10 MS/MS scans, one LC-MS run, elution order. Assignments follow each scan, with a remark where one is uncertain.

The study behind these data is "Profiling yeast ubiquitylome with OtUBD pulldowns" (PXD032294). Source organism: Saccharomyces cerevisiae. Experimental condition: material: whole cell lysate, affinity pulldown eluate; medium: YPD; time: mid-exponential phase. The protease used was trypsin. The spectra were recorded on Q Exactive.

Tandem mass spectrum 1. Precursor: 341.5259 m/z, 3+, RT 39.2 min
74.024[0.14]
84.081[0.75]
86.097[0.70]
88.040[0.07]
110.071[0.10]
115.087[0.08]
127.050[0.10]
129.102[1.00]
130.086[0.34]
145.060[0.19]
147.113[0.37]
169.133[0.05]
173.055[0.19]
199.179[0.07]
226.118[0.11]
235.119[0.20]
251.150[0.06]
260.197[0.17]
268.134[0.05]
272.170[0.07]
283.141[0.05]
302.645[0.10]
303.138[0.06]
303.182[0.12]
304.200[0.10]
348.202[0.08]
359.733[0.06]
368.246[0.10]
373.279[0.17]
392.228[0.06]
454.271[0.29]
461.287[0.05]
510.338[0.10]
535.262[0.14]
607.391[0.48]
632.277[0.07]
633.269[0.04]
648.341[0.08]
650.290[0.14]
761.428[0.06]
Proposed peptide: RTW[+3.9949]SILDK
Probability correct: 85%
Competing matches: n/a
Molecular formula: C45H75N13O14
Neutral mass: 1021.556 Da
Annotated peaks:
74.024[0.14] none
84.081[0.75] imm. K-17
86.097[0.70] imm. L/I
88.040[0.07] imm. D
110.071[0.10] none
115.087[0.08] none
127.050[0.10] none
129.102[1.00] y1-18
130.086[0.34] y1-17
145.060[0.19] none
147.113[0.37] y1
169.133[0.05] none
173.055[0.19] none
199.179[0.07] none
226.118[0.11] none
235.119[0.20] none
251.150[0.06] none
260.197[0.17] none
268.134[0.05] b4^2
272.170[0.07] none
283.141[0.05] none
302.645[0.10] none
303.138[0.06] none
303.182[0.12] none
304.200[0.10] none
348.202[0.08] none
359.733[0.06] none
368.246[0.10] none
373.279[0.17] none
392.228[0.06] none
454.271[0.29] none
461.287[0.05] none
510.338[0.10] none
535.262[0.14] b4
607.391[0.48] none
632.277[0.07] none
633.269[0.04] none
648.341[0.08] b5
650.290[0.14] none
761.428[0.06] b6

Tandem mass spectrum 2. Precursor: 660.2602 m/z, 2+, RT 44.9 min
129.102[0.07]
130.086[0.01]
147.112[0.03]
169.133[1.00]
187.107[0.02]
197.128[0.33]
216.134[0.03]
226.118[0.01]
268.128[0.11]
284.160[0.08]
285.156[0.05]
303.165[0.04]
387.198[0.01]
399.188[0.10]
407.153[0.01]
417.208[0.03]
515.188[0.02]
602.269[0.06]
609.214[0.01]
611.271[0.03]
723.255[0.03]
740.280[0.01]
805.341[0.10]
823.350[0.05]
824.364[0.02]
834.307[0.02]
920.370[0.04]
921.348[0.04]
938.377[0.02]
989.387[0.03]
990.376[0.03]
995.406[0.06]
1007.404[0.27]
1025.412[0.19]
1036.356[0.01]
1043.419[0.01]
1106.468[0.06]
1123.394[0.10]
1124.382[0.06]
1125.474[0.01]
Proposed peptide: PVSDSGFDNSS[+79.9663]K
Probability correct: 65%
Competing matches: PVSDSGFDNS[+79.9663]SK (30%)
Neutral mass: 1318.506 Da
Annotated peaks under the best match:
129.102[0.07] y1-18
130.086[0.01] y1-17
147.112[0.03] y1
169.133[1.00] a2
187.107[0.02] internal VS
197.128[0.33] b2
216.134[0.03] y2-98
226.118[0.01] none
268.128[0.11] none
284.160[0.08] b3
285.156[0.05] none
303.165[0.04] y3-98
387.198[0.01] none
399.188[0.10] b4
407.153[0.01] none
417.208[0.03] y4-98
515.188[0.02] y4
602.269[0.06] none
609.214[0.01] none
611.271[0.03] prec-98^2
723.255[0.03] none
740.280[0.01] none
805.341[0.10] b8
823.350[0.05] y8-98
824.364[0.02] none
834.307[0.02] y7
920.370[0.04] none
921.348[0.04] y8
938.377[0.02] y9-98
989.387[0.03] b10-17
990.376[0.03] none
995.406[0.06] none
1007.404[0.27] none
1025.412[0.19] y10-98
1036.356[0.01] y9
1043.419[0.01] none
1106.468[0.06] none
1123.394[0.10] y10
1124.382[0.06] none
1125.474[0.01] none

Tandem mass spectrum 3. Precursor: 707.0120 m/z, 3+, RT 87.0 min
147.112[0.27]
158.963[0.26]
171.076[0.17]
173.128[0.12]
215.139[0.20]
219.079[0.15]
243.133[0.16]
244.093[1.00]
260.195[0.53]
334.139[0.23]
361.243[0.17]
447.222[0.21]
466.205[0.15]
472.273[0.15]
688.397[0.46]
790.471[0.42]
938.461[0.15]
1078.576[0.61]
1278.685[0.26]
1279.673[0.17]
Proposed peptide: GADMNDVHSISSNSTLQTIK via the M+1 peak
Probability correct: 90%
Competing matches: n/a
Molecular formula: C86H144N26O34S
Neutral mass: 2118.014 Da (M+1 peak)
Annotated peaks:
147.112[0.27] y1
158.963[0.26] none
171.076[0.17] none
173.128[0.12] none
215.139[0.20] internal TL
219.079[0.15] none
243.133[0.16] none
244.093[1.00] b3
260.195[0.53] y2
334.139[0.23] none
361.243[0.17] y3
447.222[0.21] none
466.205[0.15] internal NDVH
472.273[0.15] y4-17
688.397[0.46] none
790.471[0.42] y7
938.461[0.15] none
1078.576[0.61] y10
1278.685[0.26] y12
1279.673[0.17] none

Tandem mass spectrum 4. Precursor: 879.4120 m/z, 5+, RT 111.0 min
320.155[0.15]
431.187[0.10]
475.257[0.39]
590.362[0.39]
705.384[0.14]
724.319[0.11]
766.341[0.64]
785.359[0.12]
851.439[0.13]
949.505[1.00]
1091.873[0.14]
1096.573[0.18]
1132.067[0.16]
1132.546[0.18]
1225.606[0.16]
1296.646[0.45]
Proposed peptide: STNQSNENDQSSLSQHNEKPGSAQFEHIAEFPFDSTVKR via the M+2 peak
Probability correct: 55%
Competing matches: n/a
Neutral mass: 4392.024 Da (M+2 peak)
Annotated peaks:
320.155[0.15] none
431.187[0.10] b4
475.257[0.39] y8^2
590.362[0.39] y5
705.384[0.14] y6
724.319[0.11] none
766.341[0.64] none
785.359[0.12] none
851.439[0.13] none
949.505[1.00] y8
1091.873[0.14] y29^3
1096.573[0.18] y9
1132.067[0.16] y20^2
1132.546[0.18] none
1225.606[0.16] y10
1296.646[0.45] y11

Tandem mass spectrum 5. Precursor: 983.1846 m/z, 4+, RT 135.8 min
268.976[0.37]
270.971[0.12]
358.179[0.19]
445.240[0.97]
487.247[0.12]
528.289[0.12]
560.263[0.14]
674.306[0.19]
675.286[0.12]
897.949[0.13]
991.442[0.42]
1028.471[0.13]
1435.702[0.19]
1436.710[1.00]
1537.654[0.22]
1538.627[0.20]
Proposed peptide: WDEKQNNIGEQSM[+15.9949]QELPEDQIEHEMEAIDPSNK via the M+2 peak
Probability correct: 15%
Competing matches: WDEKQNNIGEQ[+0.9840]SM[+15.9949]QELPEDQIEHEMEAIDPSNK via the M+1 peak (15%); WDEKQNNIGEQSM[+15.9949]Q[+0.9840]ELPEDQIEHEMEAIDPSNK via the M+1 peak (15%); WDEKQN[+0.9840]NIGEQSM[+15.9949]QELPEDQIEHEMEAIDPSNK via the M+1 peak (10%)
Neutral mass: 3928.709 Da (M+2 peak)
Annotated peaks under the best match:
268.976[0.37] none
270.971[0.12] none
358.179[0.19] none
445.240[0.97] y4
487.247[0.12] none
528.289[0.12] none
560.263[0.14] y5
674.306[0.19] none
675.286[0.12] none
897.949[0.13] none
991.442[0.42] y17^2
1028.471[0.13] b8
1435.702[0.19] none
1436.710[1.00] none
1537.654[0.22] none
1538.627[0.20] none

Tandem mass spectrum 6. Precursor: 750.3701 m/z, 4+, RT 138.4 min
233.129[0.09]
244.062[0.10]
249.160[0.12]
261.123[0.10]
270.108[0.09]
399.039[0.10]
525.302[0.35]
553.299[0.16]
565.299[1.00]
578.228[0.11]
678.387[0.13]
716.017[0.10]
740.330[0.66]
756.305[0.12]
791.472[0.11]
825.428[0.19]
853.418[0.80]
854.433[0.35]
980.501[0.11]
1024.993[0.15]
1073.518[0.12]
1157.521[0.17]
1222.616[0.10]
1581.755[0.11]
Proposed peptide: YHPN[+0.9840]GLGIPPETESDHFDTVLLPYASK
Probability correct: 60%
Competing matches: n/a
Neutral mass: 2997.451 Da
Annotated peaks:
233.129[0.09] internal PY-28
244.062[0.10] none
249.160[0.12] none
261.123[0.10] internal PY
270.108[0.09] internal PN[+0.9840]G
399.039[0.10] none
525.302[0.35] none
553.299[0.16] internal PN[+0.9840]GLGI
565.299[1.00] y5
578.228[0.11] none
678.387[0.13] y6
716.017[0.10] y19^3
740.330[0.66] b7
756.305[0.12] none
791.472[0.11] y7
825.428[0.19] a8
853.418[0.80] b8
854.433[0.35] none
980.501[0.11] none
1024.993[0.15] y18^2
1073.518[0.12] y19^2
1157.521[0.17] none
1222.616[0.10] none
1581.755[0.11] none

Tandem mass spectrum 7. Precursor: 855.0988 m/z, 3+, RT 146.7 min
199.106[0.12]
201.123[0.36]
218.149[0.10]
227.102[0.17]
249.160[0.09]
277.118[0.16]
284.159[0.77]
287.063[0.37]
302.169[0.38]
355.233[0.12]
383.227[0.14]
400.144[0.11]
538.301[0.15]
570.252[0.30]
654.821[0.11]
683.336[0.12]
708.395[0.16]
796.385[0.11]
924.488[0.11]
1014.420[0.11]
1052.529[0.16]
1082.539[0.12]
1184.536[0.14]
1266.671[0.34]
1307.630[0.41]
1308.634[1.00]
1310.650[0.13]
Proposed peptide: HC[+45.9877]LVNGLDDIGITLQKEEYISR via the M+1 peak
Probability correct: 75%
Competing matches: HC[+45.9877]LVN[+0.9840]GLDDIGITLQKEEYISR (15%)
Neutral mass: 2562.275 Da (M+1 peak)
Annotated peaks under the best match:
199.106[0.12] none
201.123[0.36] none
218.149[0.10] none
227.102[0.17] none
249.160[0.09] none
277.118[0.16] none
284.159[0.77] none
287.063[0.37] b2
302.169[0.38] none
355.233[0.12] none
383.227[0.14] none
400.144[0.11] b3
538.301[0.15] y4
570.252[0.30] none
654.821[0.11] none
683.336[0.12] none
708.395[0.16] none
796.385[0.11] y6
924.488[0.11] y7
1014.420[0.11] none
1052.529[0.16] y8
1082.539[0.12] none
1184.536[0.14] none
1266.671[0.34] y10
1307.630[0.41] none
1308.634[1.00] none
1310.650[0.13] none

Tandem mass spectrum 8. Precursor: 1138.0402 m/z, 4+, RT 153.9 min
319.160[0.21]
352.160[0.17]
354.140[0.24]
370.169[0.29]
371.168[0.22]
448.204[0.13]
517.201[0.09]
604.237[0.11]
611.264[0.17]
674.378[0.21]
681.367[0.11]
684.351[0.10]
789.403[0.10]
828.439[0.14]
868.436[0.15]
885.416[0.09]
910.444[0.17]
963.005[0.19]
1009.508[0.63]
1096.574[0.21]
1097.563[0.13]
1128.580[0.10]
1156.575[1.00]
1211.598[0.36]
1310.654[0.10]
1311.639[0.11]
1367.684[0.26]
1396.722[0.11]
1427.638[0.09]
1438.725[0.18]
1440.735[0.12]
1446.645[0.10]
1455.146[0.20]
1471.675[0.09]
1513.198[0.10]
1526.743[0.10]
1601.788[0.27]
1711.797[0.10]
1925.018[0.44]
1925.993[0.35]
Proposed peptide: DNVPFHTVVFPGSQLGTEENWTMLHHLNTTEYLQYEN[+0.9840]GK via the M+2 peak
Probability correct: 60%
Competing matches: n/a
Neutral mass: 4548.132 Da (M+2 peak)
Annotated peaks:
319.160[0.21] y3
352.160[0.17] none
354.140[0.24] none
370.169[0.29] y6^2
371.168[0.22] none
448.204[0.13] y4
517.201[0.09] none
604.237[0.11] none
611.264[0.17] y5
674.378[0.21] none
681.367[0.11] internal PFHTVV
684.351[0.10] none
789.403[0.10] none
828.439[0.14] none
868.436[0.15] none
885.416[0.09] none
910.444[0.17] b8
963.005[0.19] none
1009.508[0.63] b9
1096.574[0.21] none
1097.563[0.13] none
1128.580[0.10] a10
1156.575[1.00] b10
1211.598[0.36] none
1310.654[0.10] b12
1311.639[0.11] none
1367.684[0.26] none
1396.722[0.11] none
1427.638[0.09] none
1438.725[0.18] none
1440.735[0.12] none
1446.645[0.10] y24-17^2
1455.146[0.20] y24^2
1471.675[0.09] none
1513.198[0.10] none
1526.743[0.10] none
1601.788[0.27] none
1711.797[0.10] none
1925.018[0.44] none
1925.993[0.35] none

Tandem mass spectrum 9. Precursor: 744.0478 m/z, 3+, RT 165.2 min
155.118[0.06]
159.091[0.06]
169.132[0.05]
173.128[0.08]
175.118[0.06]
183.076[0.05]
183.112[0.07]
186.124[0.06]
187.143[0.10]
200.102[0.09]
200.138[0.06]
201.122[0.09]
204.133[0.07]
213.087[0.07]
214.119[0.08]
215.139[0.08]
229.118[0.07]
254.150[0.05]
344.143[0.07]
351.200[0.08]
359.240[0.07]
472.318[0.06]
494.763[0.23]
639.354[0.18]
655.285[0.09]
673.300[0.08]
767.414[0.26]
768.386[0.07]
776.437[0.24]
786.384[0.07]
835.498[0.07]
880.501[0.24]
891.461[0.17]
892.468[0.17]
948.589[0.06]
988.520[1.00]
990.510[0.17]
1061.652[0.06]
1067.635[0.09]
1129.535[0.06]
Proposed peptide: ISIEDDLLDDIPDW[+3.9949]NIIAR
Probability correct: 85%
Competing matches: n/a
Molecular formula: C98H156N24O35
Neutral mass: 2229.122 Da
Annotated peaks:
155.118[0.06] none
159.091[0.06] imm. W
169.132[0.05] none
173.128[0.08] a2
175.118[0.06] y1
183.076[0.05] none
183.112[0.07] b2-18
186.124[0.06] none
187.143[0.10] none
200.102[0.09] none
200.138[0.06] none
201.122[0.09] b2
204.133[0.07] none
213.087[0.07] internal PD
214.119[0.08] none
215.139[0.08] none
229.118[0.07] internal DL
254.150[0.05] none
344.143[0.07] internal DDL
351.200[0.08] none
359.240[0.07] y3
472.318[0.06] y4
494.763[0.23] y8^2
639.354[0.18] none
655.285[0.09] b6-18
673.300[0.08] b6
767.414[0.26] none
768.386[0.07] b7-18
776.437[0.24] y6
786.384[0.07] b7
835.498[0.07] none
880.501[0.24] none
891.461[0.17] y7
892.468[0.17] y7 isotope
948.589[0.06] none
988.520[1.00] y8
990.510[0.17] none
1061.652[0.06] none
1067.635[0.09] none
1129.535[0.06] b10

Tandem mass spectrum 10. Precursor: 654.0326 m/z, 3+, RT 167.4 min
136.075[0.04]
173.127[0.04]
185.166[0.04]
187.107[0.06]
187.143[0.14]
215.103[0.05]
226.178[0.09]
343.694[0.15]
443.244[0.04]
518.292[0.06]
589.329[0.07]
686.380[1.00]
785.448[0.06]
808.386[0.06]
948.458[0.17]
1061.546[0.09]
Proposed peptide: DVFKEITDLLVPAELTR via the M+1 peak
Probability correct: 90%
Competing matches: n/a
Molecular formula: C89H147N21O28
Neutral mass: 1959.076 Da (M+1 peak)
Annotated peaks:
136.075[0.04] none
173.127[0.04] none
185.166[0.04] none
187.107[0.06] a2
187.143[0.14] none
215.103[0.05] b2
226.178[0.09] none
343.694[0.15] y6^2
443.244[0.04] none
518.292[0.06] y4
589.329[0.07] y5
686.380[1.00] y6
785.448[0.06] y7
808.386[0.06] none
948.458[0.17] b8
1061.546[0.09] b9